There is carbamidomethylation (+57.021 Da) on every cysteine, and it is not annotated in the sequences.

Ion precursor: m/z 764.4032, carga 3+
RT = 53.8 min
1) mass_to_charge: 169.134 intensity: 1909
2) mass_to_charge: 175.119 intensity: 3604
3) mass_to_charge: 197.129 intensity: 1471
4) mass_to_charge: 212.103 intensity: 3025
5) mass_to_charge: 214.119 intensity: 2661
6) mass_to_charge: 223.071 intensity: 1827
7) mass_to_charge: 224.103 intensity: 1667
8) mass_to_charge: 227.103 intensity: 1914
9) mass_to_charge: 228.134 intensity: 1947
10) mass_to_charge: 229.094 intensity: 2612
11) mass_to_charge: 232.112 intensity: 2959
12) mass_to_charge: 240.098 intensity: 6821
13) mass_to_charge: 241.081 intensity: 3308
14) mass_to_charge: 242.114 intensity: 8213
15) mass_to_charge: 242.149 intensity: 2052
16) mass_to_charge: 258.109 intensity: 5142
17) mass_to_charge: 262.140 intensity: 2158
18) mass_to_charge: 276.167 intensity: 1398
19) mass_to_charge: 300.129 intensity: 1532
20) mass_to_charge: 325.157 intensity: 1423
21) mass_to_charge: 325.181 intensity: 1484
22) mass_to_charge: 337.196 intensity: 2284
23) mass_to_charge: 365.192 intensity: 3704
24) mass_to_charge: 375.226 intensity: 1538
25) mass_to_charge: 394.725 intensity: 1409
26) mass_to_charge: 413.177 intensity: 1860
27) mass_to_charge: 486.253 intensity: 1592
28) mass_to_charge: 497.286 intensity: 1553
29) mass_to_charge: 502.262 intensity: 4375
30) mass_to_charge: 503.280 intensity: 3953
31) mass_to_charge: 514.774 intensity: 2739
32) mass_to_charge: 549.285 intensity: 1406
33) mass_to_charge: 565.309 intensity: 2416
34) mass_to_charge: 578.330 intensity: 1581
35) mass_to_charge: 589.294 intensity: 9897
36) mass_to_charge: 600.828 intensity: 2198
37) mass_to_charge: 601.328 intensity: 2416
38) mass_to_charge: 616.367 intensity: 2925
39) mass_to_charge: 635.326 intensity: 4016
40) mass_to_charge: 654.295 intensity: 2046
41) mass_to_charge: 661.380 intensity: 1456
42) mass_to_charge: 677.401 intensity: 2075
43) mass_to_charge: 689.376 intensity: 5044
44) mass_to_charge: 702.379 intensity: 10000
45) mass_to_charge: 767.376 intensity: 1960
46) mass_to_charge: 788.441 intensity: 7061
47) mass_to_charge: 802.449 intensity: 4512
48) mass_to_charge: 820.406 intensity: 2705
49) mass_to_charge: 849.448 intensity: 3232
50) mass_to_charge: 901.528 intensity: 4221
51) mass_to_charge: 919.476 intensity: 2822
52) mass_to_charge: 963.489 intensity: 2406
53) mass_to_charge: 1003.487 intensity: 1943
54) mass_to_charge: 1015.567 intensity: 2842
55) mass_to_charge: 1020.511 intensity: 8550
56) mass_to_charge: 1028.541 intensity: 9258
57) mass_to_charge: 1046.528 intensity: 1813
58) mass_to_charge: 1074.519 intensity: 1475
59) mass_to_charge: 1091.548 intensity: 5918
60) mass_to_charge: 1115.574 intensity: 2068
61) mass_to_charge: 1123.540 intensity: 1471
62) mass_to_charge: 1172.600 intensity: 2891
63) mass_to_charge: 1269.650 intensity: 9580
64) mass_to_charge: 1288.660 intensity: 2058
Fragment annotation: y1 +R 175.119, y4 +PTE 502.262, y5 +S 589.294, y6 +I 702.379, y7 +F 849.448, y8 +N 963.489, y9 +G 1020.511, y10 +A 1091.548, b3 +VAG 228.134, b4 +H 365.192, b7 +PNI 689.376, b8 +V 788.441, b8^2 394.725, b9 +I 901.528, b10 +N 1015.567, b11^2 +N 565.309, b12^2 +A 600.828, y9-17 1003.487, y10-17 1074.519, a4 337.196, a7 661.380, internal NNA 300.129, b12^2+i 601.328
Matches:
* VAGHPNIVINNAAGNFISPTER [very high, 99%]
PTMs: none
Elemental formula: C100H159N31O31
Precursor error: +2.6 ppm
Matched intensity: 43%
Cleavages seen: 15 of 21
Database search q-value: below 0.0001
Protein: 2,4-dienoyl-CoA reductase [(3E)-enoyl-CoA-producing], mitochondrial (DECR1, Q16698)
Residues: 134-155
Species: Homo sapiens
Observed mass: 2290.188 Da

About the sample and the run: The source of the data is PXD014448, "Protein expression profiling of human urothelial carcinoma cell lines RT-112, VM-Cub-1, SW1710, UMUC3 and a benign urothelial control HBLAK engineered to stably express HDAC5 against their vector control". Sample source (organism): Homo sapiens. Conditions of this sample: strain: SW1710; material: cultured cells; genotype: empty vector control; health: urothelial carcinoma; medium: DMEM GlutaMAX with 10% fetal calf serum. The proteins underwent trypsin digestion. Mass spectrometer: Q Exactive. Fragmentation method: HCD.